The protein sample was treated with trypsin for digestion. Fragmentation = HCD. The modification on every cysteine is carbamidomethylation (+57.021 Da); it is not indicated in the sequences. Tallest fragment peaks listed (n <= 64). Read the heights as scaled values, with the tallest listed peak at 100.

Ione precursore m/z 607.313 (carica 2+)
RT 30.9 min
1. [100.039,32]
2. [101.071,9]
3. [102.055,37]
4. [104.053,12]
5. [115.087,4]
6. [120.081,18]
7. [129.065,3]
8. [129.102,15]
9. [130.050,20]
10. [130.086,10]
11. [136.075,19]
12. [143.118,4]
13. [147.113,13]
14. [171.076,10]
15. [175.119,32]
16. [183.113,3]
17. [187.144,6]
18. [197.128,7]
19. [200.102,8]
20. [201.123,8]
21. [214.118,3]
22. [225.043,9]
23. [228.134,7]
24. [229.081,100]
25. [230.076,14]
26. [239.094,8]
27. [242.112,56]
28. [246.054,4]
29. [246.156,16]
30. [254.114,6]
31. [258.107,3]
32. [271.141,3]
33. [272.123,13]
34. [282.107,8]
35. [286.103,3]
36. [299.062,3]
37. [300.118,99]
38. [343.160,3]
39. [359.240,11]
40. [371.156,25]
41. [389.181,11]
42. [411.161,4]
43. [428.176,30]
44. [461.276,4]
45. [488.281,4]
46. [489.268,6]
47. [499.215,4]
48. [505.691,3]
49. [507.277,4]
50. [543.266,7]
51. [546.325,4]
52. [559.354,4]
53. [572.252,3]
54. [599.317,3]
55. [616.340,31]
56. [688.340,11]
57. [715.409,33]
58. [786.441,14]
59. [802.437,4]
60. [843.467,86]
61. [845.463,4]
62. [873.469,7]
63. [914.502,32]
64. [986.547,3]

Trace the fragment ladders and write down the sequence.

Precursor record: m/z 607.313 | charge 2+ | neutral mass 1212.611 Da.

Beginning at water plus a proton (19.018), read the y ions from the C-terminus:
y1 175.119: +156.101 = R
y2 246.156: +71.037 = A
y3 359.240: +113.084 = L/I
y4 488.281: +129.041 = E
y5 616.340: +128.059 = Q
y6 715.409: +99.069 = V
y7 786.441: +71.032 = A
y8 843.467: +57.026 = G
y9 914.502: +71.035 = A
End of the y ladder to MH+: 299.12 = a gap, left open

b ions read from the N-terminal end; the starting point is a proton (1.007):
b1 100.039: +99.032 = G with the terminal +42.01
b2 229.081: +129.042 = E
b3 300.118: +71.037 = A
b4 371.156: +71.038 = A
b5 428.176: +57.020 = G
b6 499.215: +71.039 = A

Assigned peptide [Acetyl]-GEAAGAVQELAR, theoretical mass 1212.610 Da. The steps do not tell L from I, so the letters chosen there are not shown by the ladders.

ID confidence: very strong
Peak identities:
175.119  y1
246.156  y2
359.240  y3
488.281  y4
616.340  y5
715.409  y6
786.441  y7
843.467  y8
914.502  y9
100.039  b1
229.081  b2
300.118  b3
371.156  b4
428.176  b5
499.215  b6
599.317  y5-NH3
282.107  b3-H2O
272.123  a3
343.160  a4
129.065  internal AG
200.102  internal AAG
228.134  internal VQ
258.107  internal QE
271.141  internal AAGA
101.071  imm Q
102.055  imm E